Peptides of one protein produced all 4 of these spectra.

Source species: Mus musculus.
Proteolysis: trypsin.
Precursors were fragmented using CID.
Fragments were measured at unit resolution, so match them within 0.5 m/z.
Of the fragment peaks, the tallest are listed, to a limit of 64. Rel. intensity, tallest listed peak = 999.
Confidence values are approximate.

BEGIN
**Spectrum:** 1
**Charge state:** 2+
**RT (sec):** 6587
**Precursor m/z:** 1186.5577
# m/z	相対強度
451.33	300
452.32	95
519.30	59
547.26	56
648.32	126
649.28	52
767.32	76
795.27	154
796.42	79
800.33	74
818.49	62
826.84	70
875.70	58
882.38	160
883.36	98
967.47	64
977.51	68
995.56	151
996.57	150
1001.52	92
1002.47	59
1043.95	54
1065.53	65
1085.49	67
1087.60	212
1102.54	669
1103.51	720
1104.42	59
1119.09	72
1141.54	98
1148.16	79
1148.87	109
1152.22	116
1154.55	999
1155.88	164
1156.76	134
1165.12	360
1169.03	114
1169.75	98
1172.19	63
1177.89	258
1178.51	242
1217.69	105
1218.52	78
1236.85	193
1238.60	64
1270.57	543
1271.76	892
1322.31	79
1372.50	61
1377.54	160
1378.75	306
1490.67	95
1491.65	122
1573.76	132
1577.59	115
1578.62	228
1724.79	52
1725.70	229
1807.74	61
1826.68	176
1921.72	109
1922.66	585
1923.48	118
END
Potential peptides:
* (+229.16)-GPYTFSIC(+57.02)DTSNFSDYIR 99%
Matched peaks: 451.33 = y3; 800.33 = y6; 1001.52 = y8; 1102.54 = y9; 1217.69 = y10; 1377.54 = y11; 1490.67 = y12; 1577.59 = y13; 1724.79 = y14; 1043.95 = y17(2+); 547.26 = b3; 648.32 = b4; 795.27 = b5; 882.38 = b6; 995.56 = b7; 1270.57 = b9; 1921.72 = b15; 1085.49 = y9-NH3; 1807.74 = y15-H2O; 977.51 = b7-H2O; 519.30 = a3; 767.32 = a5; 967.47 = a7; 1178.51 = precursor-NH3(2+); 452.32 = y3 isotope; 649.28 = b4 isotope; 796.42 = b5 isotope; 883.36 = b6 isotope; 1002.47 = y8 isotope; 1218.52 = y10 isotope

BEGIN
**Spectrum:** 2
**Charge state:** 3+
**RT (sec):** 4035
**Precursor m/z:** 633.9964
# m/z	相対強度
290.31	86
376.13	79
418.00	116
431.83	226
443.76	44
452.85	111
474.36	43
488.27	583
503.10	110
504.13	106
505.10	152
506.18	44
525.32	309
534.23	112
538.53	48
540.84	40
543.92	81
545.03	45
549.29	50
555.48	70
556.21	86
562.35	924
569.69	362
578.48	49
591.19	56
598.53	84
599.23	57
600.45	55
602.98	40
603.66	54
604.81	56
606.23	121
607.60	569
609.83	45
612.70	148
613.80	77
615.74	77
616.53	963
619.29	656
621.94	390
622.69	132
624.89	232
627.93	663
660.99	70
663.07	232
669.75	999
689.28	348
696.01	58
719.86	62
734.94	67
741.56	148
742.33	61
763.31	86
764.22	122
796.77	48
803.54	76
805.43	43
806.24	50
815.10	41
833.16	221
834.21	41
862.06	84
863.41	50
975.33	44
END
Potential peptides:
* (+229.16)-NLFAQTYGLTGSQDR 99%
Matched peaks: 418.00 = y3; 505.10 = y4; 663.07 = y6; 833.16 = y8; 549.29 = y10(2+); 534.23 = b7(2+); 619.29 = b9(2+); 669.75 = b10(2+); 741.56 = b12(2+); 863.41 = b14(2+); 525.32 = b7-H2O(2+); 689.28 = b11-H2O(2+); 562.35 = y5 or b8(2+); 627.93 = precursor-H2O(3+); 506.18 = y4 isotope; 834.21 = y8 isotope

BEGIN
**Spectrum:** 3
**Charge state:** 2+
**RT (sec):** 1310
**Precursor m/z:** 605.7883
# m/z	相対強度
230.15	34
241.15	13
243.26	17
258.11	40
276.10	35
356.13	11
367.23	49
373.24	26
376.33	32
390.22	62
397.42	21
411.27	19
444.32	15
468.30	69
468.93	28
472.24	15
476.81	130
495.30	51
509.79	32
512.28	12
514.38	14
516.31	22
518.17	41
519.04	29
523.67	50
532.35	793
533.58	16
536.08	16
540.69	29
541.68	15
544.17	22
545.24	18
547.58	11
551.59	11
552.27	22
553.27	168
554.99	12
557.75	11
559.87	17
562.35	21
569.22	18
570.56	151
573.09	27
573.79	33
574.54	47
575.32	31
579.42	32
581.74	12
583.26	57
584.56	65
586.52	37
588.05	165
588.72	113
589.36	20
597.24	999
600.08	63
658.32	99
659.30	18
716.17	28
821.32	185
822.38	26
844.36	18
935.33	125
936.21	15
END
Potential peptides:
* (+229.16)-HQYYNQE 99%
Matched peaks: 276.10 = y2; 390.22 = y3; 553.27 = y4; 367.23 = b1; 495.30 = b2; 658.32 = b3; 821.32 = b4; 935.33 = b5; 532.35 = b6(2+); 258.11 = y2-H2O; 597.24 = precursor-H2O(2+); 659.30 = b3 isotope; 822.38 = b4 isotope; 936.21 = b5 isotope

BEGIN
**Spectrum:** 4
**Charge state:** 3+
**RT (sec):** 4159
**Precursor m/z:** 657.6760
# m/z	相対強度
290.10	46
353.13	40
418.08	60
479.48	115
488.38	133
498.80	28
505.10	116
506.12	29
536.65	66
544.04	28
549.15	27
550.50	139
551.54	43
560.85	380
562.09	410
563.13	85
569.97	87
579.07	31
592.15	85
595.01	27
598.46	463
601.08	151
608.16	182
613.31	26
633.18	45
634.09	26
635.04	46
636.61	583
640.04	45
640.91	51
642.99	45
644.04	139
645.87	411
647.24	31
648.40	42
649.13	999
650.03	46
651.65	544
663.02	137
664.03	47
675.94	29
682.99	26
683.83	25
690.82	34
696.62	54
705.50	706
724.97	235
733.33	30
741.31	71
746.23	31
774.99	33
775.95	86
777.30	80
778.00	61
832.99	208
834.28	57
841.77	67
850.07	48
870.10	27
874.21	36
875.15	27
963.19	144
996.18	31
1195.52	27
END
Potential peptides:
* (+229.16)-ANLFAQTYGLTGSQDR 99%
Matched peaks: 290.10 = y2; 418.08 = y3; 505.10 = y4; 562.09 = y5; 663.02 = y6; 775.95 = y7; 996.18 = y9; 498.80 = y9(2+); 549.15 = y10(2+); 613.31 = y11(2+); 649.13 = y12(2+); 746.23 = b5; 874.21 = b6; 488.38 = b7(2+); 569.97 = b8(2+); 1195.52 = b9; 598.46 = b9(2+); 705.50 = b11(2+); 777.30 = b13(2+); 544.04 = y5-H2O; 560.85 = b8-H2O(2+); 645.87 = b10-H2O(2+); 724.97 = b12-H2O(2+); 651.65 = precursor-H2O(3+); 506.12 = y4 isotope; 563.13 = y5 isotope; 664.03 = y6 isotope

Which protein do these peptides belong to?
Ubiquitin-like modifier-activating enzyme 1 (Uba1, Q02053).

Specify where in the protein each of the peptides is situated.
GPYTFSICDTSNFSDYIR (271-288), ANLFAQTYGLTGSQDR (769-784), NLFAQTYGLTGSQDR (770-784), HQYYNQE (945-951).

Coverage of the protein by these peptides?
The peptides cover 41 of the 1058 residues, i.e. 4%.